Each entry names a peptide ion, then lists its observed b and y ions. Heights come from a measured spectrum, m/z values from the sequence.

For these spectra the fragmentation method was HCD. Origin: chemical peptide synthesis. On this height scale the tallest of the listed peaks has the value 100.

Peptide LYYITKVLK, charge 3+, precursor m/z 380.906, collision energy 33
147.113; 67 <y1>
260.197; 57 <y2>
277.155; 35 <b2>
351.250; 5 <y6++>
359.265; 62 <y3>
432.781; 6 <y7++>
440.218; 8 <b3>
487.360; 25 <y4>
514.313; 3 <y8++>
588.408; 100 <y5>
701.492; 73 <y6>
864.555; 25 <y7>

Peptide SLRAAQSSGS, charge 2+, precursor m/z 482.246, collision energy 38
106.050; 89 <y1>
163.071; 65 <y2>
201.123; 17 <b2>
250.103; 6 <y3>
250.153; 9 <b5++>
314.182; 5 <b6++>
337.135; 2 <y4>
357.224; 27 <b3>
357.698; 4 <b7++>
428.262; 17 <b4>
438.730; 7 <y9++>
499.299; 67 <b5>
627.357; 100 <b6>
714.389; 33 <b7>
763.369; 11 <y8>
801.421; 26 <b8>
858.443; 11 <b9>
876.453; 7 <y9>

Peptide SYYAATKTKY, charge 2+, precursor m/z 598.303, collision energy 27
182.081; 12 <y1>
251.103; 69 <b2>
310.176; 7 <y2>
356.205; 3 <y6++>
391.724; 4 <y7++>
411.224; 8 <y3>
414.166; 37 <b3>
473.256; 70 <y8++>
485.203; 14 <b4>
507.766; 5 <b9++>
539.319; 11 <y4>
554.787; 10 <y9++>
556.240; 5 <b5>
640.366; 25 <y5>
657.288; 3 <b6>
711.404; 53 <y6>
782.441; 86 <y7>
785.383; 1 <b7>
886.430; 10 <b8>
945.504; 100 <y8>
1014.525; 7 <b9>

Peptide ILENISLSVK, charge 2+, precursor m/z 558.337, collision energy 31
147.113; 5 <y1>
227.175; 35 <b2>
246.181; 3 <y2>
333.213; 13 <y3>
356.218; 4 <b3>
446.297; 7 <y4>
470.261; 4 <b4>
501.795; 3 <y9++>
533.329; 28 <y5>
583.345; 1 <b5>
646.413; 11 <y6>
760.456; 34 <y7>
889.499; 100 <y8>
1002.583; 33 <y9>